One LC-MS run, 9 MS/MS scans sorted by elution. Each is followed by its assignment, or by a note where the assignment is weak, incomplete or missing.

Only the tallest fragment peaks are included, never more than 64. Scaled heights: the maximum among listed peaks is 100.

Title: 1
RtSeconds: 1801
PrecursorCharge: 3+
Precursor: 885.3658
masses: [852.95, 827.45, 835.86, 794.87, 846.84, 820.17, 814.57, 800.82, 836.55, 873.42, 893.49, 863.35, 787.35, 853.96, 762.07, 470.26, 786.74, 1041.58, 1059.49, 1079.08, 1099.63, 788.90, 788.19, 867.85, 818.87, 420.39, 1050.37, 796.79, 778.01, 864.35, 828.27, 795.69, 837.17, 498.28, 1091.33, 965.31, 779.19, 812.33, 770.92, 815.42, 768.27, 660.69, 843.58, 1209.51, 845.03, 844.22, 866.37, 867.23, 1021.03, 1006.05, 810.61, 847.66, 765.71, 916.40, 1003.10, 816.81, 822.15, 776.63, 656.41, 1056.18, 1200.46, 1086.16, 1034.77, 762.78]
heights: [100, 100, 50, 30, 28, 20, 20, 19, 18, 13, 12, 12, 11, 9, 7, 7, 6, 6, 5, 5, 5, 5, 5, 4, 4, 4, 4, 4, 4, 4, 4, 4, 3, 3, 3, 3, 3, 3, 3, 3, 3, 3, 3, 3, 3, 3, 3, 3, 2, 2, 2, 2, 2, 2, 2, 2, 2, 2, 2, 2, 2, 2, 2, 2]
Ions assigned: [(498.28, "y4"), (893.49, "y17²⁺"), (1059.49, "y21²⁺"), (800.82, "y25³⁺"), (835.86, "y16-H2O²⁺"), (852.95, "p-H3PO4³⁺")]
Rank 1: SS(ph)PGGASTGSPGPGS(ph)QEDVGGRAPPER
Probability: 0.55
Could also be: S(ph)SPGGASTGSPGPGS(ph)QEDVGGRAPPER, probability 0.15; SS(ph)PGGASTGS(ph)PGPGSQEDVGGRAPPER, probability 0.05; something else, probability 0.25

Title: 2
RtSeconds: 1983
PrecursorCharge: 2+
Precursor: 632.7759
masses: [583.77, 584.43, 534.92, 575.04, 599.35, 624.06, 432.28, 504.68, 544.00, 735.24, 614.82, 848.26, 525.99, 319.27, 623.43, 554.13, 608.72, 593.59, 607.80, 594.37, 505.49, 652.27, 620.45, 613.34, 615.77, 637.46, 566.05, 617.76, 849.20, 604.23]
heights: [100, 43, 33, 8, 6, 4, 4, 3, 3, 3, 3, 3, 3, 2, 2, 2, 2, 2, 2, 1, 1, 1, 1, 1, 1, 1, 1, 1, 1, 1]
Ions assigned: [(319.27, "y3"), (432.28, "y4"), (735.24, "b7-H3PO4"), (848.26, "b8-H3PO4"), (583.77, "p-H3PO4²⁺"), (849.20, "b8-H3PO4 M+1")]
Rank 1: SAGS(ph)RLT(ph)LSGR
Probability: 0.60
Could also be: S(ph)AGSRLT(ph)LSGR, probability 0.30; something else, probability 0.10

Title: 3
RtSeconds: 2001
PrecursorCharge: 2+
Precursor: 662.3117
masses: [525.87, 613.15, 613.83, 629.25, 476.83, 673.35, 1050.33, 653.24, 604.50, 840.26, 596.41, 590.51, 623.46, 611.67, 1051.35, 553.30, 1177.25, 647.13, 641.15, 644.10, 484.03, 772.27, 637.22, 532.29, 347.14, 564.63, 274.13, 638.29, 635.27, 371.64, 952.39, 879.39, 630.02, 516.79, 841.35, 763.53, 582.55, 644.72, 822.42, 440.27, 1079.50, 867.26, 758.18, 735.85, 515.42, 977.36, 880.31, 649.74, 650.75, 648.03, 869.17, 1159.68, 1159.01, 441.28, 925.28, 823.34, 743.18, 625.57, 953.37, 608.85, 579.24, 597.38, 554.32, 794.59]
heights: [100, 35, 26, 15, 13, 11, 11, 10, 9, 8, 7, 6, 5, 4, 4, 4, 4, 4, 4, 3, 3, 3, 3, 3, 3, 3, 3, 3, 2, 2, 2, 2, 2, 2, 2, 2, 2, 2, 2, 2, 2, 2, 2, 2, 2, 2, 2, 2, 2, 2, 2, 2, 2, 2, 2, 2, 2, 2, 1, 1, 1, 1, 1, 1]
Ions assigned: [(347.14, "y3"), (673.35, "y6"), (840.26, "y7"), (1050.33, "y9"), (525.87, "y9²⁺"), (274.13, "b3"), (484.03, "b5"), (1177.25, "b11"), (371.64, "y7-H3PO4²⁺"), (952.39, "y9-H3PO4"), (476.83, "y9-H3PO4²⁺"), (553.30, "b6-H3PO4"), (879.39, "b9-H3PO4"), (1079.50, "b11-H3PO4"), (613.15, "p-H3PO4²⁺"), (653.24, "p-H2O²⁺"), (554.32, "b6-H3PO4 M+1"), (841.35, "y7 M+1"), (1051.35, "y9 M+1")]
Rank 1: SGEPLS(ph)PTQTVK
Probability: 0.98
Backbone bonds with an ion: 5 of 11
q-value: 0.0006
Protein's organism: Mus musculus

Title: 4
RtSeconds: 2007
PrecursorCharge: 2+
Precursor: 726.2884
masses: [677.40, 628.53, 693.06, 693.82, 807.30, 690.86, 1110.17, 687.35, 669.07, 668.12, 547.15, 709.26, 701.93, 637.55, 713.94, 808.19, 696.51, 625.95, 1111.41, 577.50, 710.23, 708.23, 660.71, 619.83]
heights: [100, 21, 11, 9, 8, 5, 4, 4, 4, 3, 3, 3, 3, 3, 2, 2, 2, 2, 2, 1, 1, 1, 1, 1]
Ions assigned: [(807.30, "y6"), (1110.17, "b9"), (693.06, "y5-NH3"), (709.26, "y6-H3PO4"), (547.15, "b5-H3PO4"), (677.40, "p-H3PO4²⁺"), (808.19, "y6 M+1")]
Rank 1: SNLYS(ph)PPRDS(ph)R
Probability: 0.60
Could also be: S(ph)NLYSPPRDS(ph)R, probability 0.20; SNLY(ph)SPPRDS(ph)R, probability 0.05; something else, probability 0.15
Protein's organism: Mus musculus

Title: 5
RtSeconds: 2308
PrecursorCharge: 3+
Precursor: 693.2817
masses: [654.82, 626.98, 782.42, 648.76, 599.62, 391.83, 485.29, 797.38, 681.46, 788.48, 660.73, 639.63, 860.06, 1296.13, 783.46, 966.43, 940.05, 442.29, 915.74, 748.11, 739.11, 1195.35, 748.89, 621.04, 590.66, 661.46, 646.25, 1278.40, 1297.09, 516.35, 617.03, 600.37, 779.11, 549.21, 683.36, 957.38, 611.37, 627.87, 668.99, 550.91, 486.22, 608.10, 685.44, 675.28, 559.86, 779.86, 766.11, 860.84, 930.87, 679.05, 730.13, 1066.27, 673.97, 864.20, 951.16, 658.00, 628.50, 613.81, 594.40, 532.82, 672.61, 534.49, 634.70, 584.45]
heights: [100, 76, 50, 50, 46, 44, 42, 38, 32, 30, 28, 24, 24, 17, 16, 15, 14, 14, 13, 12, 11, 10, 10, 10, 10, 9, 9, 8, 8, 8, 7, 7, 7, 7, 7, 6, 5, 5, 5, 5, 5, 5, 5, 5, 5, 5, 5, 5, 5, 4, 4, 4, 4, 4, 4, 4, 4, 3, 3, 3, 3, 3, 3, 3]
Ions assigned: [(485.29, "y4"), (584.45, "y5"), (685.44, "y6"), (782.42, "y7"), (391.83, "y7²⁺"), (442.29, "y8²⁺"), (672.61, "y12²⁺"), (864.20, "b6"), (951.16, "b7"), (1066.27, "b8"), (1195.35, "b9"), (1296.13, "b10"), (648.76, "b10²⁺"), (797.38, "b13²⁺"), (966.43, "b16²⁺"), (766.11, "b6-H3PO4"), (549.21, "b9-H3PO4²⁺"), (1278.40, "b10-H2O"), (599.62, "b10-H3PO4²⁺"), (639.63, "b10-H2O²⁺"), (788.48, "b13-H2O²⁺"), (739.11, "b12-H2O²⁺ or b12-NH3²⁺"), (748.11, "b12²⁺ or b13-H3PO4²⁺"), (660.73, "p-H3PO4³⁺"), (486.22, "y4 M+1"), (783.46, "y7 M+1"), (1297.09, "b10 M+1")]
Rank 1: RDS(ph)ES(ph)ESDETPTVPQLK
Probability: 0.75
Could also be: RDS(ph)ESES(ph)DETPTVPQLK, probability 0.10; RDSES(ph)ES(ph)DETPTVPQLK, probability 0.10
Protein's organism: Mus musculus

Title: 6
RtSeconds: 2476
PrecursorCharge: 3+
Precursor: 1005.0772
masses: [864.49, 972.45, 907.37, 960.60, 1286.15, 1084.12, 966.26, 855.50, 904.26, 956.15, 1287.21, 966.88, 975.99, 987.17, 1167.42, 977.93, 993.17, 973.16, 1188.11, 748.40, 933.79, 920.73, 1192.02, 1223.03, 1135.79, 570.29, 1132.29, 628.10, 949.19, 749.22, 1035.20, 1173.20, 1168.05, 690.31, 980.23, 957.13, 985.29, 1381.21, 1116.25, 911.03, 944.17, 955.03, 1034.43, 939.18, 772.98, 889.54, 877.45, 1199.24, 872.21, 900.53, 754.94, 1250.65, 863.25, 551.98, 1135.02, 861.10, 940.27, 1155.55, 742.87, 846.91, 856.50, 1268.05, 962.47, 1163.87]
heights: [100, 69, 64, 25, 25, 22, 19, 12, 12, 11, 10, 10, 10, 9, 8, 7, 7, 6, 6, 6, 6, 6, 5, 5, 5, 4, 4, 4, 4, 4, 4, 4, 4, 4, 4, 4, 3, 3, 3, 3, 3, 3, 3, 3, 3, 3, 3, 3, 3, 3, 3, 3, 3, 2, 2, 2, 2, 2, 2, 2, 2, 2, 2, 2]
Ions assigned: [(1084.12, "y21²⁺"), (1167.42, "y22²⁺"), (944.17, "b8"), (1116.25, "b10"), (1173.20, "b11"), (1286.15, "b12"), (966.26, "b19²⁺"), (855.50, "y16-H2O²⁺"), (864.49, "y16²⁺ or y24³⁺"), (972.45, "p-H3PO4³⁺"), (1287.21, "b12 M+1")]
Rank 1: (pyro)-QSS(ph)GEQS(ph)PDGGLPSDSSDGQGERPLNLR
Probability: 0.45
Could also be: (pyro)-QS(ph)SGEQS(ph)PDGGLPSDSSDGQGERPLNLR, probability 0.45; something else, probability 0.10
Protein's organism: Mus musculus

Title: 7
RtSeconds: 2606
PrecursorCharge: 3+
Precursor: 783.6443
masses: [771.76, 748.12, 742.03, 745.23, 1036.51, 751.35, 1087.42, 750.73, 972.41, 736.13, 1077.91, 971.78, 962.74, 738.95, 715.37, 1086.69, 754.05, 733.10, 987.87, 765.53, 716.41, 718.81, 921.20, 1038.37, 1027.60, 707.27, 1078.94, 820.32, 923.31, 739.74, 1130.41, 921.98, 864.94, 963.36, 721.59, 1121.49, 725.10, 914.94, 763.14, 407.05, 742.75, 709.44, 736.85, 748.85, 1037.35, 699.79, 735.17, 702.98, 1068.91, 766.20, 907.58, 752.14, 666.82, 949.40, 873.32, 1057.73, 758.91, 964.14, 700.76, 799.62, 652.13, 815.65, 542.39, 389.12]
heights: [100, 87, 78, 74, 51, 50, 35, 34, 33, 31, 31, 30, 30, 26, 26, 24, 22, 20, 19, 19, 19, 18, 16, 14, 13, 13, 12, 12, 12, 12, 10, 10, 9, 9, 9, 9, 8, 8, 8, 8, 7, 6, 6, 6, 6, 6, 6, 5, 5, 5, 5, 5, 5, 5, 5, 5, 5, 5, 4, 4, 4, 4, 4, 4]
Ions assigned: [(407.05, "y4"), (820.32, "y8"), (949.40, "y9"), (666.82, "y12²⁺"), (765.53, "b12²⁺"), (921.20, "b15²⁺"), (971.78, "b16²⁺"), (1036.51, "b17²⁺"), (1087.42, "b18²⁺"), (725.10, "b18³⁺"), (1130.41, "b19²⁺"), (754.05, "b19³⁺"), (389.12, "y4-H2O"), (715.37, "y13-H2O²⁺"), (758.91, "y14-H3PO4²⁺"), (652.13, "b11-H3PO4²⁺"), (923.31, "b16-H3PO4²⁺"), (987.87, "b17-H3PO4²⁺"), (1027.60, "b17-H2O²⁺"), (1038.37, "b18-H3PO4²⁺"), (1077.91, "b18-H2O²⁺"), (1121.49, "b19-H2O²⁺"), (707.27, "a6"), (751.35, "p-H3PO4³⁺")]
Rank 1: FSHSYLS(ph)DS(ph)DTEAKLTETSA
Probability: 0.25
Could also be: FSHS(ph)YLSDS(ph)DTEAKLTETSA, probability 0.20; FS(ph)HSYLSDS(ph)DTEAKLTETSA, probability 0.15; FSHS(ph)YLS(ph)DSDTEAKLTETSA, probability 0.10; something else, probability 0.30

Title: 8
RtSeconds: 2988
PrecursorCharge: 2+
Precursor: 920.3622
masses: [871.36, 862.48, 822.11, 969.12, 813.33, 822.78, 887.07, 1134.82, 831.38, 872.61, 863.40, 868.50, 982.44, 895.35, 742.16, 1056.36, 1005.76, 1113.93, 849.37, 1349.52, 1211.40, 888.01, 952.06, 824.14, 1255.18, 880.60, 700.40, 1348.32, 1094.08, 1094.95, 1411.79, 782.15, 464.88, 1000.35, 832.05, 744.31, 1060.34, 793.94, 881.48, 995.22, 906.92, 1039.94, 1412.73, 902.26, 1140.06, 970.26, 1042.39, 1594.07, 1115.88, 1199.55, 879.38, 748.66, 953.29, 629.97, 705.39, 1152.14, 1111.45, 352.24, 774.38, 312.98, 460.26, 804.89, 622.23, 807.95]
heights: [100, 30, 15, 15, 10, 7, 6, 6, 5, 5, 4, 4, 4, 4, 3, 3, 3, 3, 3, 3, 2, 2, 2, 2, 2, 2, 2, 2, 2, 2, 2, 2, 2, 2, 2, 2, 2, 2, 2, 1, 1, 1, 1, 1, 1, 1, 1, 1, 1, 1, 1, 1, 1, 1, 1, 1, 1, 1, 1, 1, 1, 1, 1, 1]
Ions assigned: [(969.12, "y7"), (1211.40, "y9"), (742.16, "b6"), (460.26, "y4-H3PO4"), (1000.35, "y8-H3PO4"), (1349.52, "y11-H3PO4"), (970.26, "y7 M+1")]
Rank 1: MNFVHIEPS(ph)FESS(ph)R
Probability: 0.50
Could also be: MNFVHIEPS(ph)FES(ph)SR, probability 0.45
Protein's organism: Mus musculus

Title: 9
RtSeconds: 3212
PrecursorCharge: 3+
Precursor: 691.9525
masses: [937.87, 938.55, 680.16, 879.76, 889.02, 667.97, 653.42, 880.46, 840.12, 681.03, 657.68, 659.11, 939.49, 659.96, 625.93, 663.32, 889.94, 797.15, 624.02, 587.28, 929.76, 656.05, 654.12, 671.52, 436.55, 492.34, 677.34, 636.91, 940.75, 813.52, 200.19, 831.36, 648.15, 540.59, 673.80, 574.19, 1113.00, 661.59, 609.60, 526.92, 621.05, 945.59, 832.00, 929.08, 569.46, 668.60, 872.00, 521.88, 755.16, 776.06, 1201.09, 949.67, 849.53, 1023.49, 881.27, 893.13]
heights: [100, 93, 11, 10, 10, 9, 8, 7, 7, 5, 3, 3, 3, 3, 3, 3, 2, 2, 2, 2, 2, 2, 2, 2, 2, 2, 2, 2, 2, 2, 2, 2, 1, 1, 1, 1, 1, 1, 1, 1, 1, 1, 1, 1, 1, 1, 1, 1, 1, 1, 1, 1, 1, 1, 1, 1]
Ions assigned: [(937.87, "y15²⁺"), (625.93, "y15³⁺"), (797.15, "y13-H3PO4²⁺"), (880.46, "y14-H2O²⁺"), (889.02, "y15-H3PO4²⁺")]
Rank 1: AQPSS(ph)S(ph)EDELDSVFFKK
Probability: 0.40
Could also be: AQPS(ph)SS(ph)EDELDSVFFKK, probability 0.20; AQPS(ph)S(ph)SEDELDSVFFKK, probability 0.15; AQPSS(ph)SEDELDS(ph)VFFKK, probability 0.10
Protein's organism: Mus musculus

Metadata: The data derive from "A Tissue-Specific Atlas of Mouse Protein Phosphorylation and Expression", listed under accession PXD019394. The sample was obtained from Mus musculus. Recorded for this sample: run type: fraction series; material: testis; extract: phosphopeptides, SCX-IMAC enrichment; fraction: 5. For digestion, trypsin was used. Mass spectrometer: LTQ Orbitrap. Fragmentation method: CID. Fragment masses are of low resolution, good to about 0.5 m/z.